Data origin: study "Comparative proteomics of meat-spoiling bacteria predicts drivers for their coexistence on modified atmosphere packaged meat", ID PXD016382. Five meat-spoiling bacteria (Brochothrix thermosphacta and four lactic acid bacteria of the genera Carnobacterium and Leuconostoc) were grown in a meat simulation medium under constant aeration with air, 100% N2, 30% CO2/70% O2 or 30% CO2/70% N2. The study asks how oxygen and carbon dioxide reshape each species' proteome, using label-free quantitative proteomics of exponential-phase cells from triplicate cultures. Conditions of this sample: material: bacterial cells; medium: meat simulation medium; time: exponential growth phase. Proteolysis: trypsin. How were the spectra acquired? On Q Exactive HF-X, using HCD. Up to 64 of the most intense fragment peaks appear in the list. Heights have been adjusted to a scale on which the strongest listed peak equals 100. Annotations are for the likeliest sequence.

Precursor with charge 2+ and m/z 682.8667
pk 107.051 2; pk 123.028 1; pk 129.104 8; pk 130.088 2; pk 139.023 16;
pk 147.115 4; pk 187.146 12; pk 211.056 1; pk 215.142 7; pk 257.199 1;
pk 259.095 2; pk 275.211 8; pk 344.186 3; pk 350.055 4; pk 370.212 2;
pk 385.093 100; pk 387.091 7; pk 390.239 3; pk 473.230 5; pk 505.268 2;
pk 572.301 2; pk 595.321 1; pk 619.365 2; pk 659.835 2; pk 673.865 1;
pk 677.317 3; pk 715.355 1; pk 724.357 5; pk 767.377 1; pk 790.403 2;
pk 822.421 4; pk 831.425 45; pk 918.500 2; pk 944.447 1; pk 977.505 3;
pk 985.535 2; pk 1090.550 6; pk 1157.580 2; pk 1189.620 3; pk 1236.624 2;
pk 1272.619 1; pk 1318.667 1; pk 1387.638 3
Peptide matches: unassigned